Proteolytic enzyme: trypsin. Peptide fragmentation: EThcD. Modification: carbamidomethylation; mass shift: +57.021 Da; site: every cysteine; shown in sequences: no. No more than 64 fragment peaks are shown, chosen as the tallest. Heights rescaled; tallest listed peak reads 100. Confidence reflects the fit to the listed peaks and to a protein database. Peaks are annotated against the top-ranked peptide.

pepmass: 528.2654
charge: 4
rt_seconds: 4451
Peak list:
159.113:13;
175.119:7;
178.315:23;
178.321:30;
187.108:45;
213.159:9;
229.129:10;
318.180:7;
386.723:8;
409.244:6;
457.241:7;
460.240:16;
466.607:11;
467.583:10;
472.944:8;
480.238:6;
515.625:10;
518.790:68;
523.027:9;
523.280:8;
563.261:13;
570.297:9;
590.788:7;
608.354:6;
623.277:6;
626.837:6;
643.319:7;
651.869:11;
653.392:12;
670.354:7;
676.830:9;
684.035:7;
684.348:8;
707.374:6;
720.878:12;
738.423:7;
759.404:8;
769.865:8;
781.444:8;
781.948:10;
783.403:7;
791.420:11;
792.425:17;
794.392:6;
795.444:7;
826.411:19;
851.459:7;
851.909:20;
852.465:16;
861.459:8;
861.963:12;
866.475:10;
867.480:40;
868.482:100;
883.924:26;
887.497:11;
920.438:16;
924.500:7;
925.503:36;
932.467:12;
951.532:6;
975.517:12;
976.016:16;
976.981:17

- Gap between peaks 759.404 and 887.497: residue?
  The two peaks differ by 128.093; this matches lysine (K), residue mass 128.095.

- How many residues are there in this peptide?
  17 residues.

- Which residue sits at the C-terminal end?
  R, that is, arginine.

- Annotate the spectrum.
  175.119 y1 +R, 409.244 z3 +HLR, 676.830 z11 2+, 769.865 z12 2+ +W, 826.411 z13 2+ +L, 883.924 z14 2+ +D, 213.159 b2 +VL, 460.240 c4, 759.404 c6 +LW, 887.497 c7 +K, 570.297 c9 2+ +DH, 626.837 c10 2+ +L, 670.354 c11 2+ +S, 720.878 c12 2+ +T, 794.392 c13 2+ +M[+15.9949], 851.909 c14 2+ +D, 920.438 c15 2+ +H, 976.981 c16 2+ +L, 852.465 b7-H2O

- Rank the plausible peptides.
  * VLDDLWKDHLSTM[+15.9949]DHLR	0.99

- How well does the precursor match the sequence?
  Error +0.6 ppm vs. calculated m/z 528.2651.

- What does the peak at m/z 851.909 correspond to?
  Assignment for m/z 851.909: c14 2+, i.e. the first 14 residues (VLDDLWKDHLSTMD), charge 2+.

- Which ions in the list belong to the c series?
  c4, c6, c7, c9, c10, c11, c12, c13, c14, c15 and c16.

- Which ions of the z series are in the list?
  z3, z11, z12, z13 and z14.